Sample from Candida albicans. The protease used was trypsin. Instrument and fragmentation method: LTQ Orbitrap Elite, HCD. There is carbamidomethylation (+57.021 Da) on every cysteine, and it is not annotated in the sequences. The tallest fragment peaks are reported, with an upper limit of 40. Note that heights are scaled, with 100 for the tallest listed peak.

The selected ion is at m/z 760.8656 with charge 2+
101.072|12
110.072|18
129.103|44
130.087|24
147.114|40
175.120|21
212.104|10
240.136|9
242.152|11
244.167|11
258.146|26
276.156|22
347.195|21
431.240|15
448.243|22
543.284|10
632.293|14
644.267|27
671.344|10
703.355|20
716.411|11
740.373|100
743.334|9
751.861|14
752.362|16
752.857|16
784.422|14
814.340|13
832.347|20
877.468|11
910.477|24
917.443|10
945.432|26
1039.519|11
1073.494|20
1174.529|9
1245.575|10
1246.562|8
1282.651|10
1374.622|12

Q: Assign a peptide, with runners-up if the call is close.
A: DRGEADTSLQTAEK
Reliability: 0.99

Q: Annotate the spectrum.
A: 101.072 -> imm Q, 129.103 -> y1-H2O, 130.087 -> y1-NH3, 147.114 -> y1, 242.152 -> int(LQ), 258.146 -> y2-H2O, 276.156 -> y2, 347.195 -> y3, 448.243 -> y4, 644.267 -> b6, 703.355 -> y13(2+), 751.861 -> parent-H2O(2+), 752.362 -> parent-H2O(2+) M+1, 752.857 -> parent-H2O(2+) M+2, 814.340 -> b8-H2O, 832.347 -> b8, 877.468 -> y8, 917.443 -> a9, 945.432 -> b9, 1073.494 -> b10, 1245.575 -> b12, 1374.622 -> b13

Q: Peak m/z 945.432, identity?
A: m/z: 945.432 | Ion: b9 | Description: the first 9 residues (DRGEADTSL), charge 1+

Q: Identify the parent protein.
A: Actin-related protein 3 (ARP3, Q59Z11), residues 217 to 230.